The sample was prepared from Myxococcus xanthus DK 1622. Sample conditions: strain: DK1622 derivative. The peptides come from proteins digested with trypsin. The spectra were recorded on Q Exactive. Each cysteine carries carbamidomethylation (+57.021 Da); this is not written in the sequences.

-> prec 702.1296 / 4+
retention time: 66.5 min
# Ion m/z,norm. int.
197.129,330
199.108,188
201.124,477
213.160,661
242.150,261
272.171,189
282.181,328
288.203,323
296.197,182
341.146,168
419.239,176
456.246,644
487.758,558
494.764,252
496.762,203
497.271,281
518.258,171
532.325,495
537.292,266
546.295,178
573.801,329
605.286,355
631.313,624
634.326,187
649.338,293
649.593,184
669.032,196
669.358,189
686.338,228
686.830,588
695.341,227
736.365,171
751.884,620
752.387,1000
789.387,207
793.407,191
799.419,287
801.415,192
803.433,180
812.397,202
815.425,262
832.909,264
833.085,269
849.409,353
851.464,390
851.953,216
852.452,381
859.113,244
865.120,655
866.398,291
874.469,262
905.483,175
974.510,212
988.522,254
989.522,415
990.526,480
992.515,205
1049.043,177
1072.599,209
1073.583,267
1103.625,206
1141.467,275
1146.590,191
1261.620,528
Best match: VIPTGIQHGTVTVLQN[+0.9840]GTHVEVTTFR [very likely]
Theoretical neutral mass: 2804.4821 Da; Bond coverage: 11 of 25; From protein: tRNA nucleotidyltransferase/poly(A) polymerase family protein (MXAN_3498, Q1D6N1); Protein positions: 65-90; Residues the ladder does not order: V1-I2, P3-Q7, H8-V11, G17-T18, E21-R26
Peak labels:
* 752.387 = y_6+
* 213.160 = b_2+
* 865.120 = y_24+++
* 456.246 = internal VLQN[+0.9840]
* 631.313 = y_11++
* 751.884 = y_13++
* 686.830 = y_12-NH3++
* 1261.620 = y_11+
* 851.464 = y_7+
* 852.452 = y_15++ isotope
* 573.801 = y_10++
* 497.271 = internal PTGIQ
* 988.522 = y_8+
* 494.764 = y_8++
* 686.338 = y_12-H2O++
* 695.341 = y_12++
* 851.953 = y_15++
* 1103.625 = b_11+
* 801.415 = y_14++
* 1146.590 = y_10+
* 1049.043 = y_19++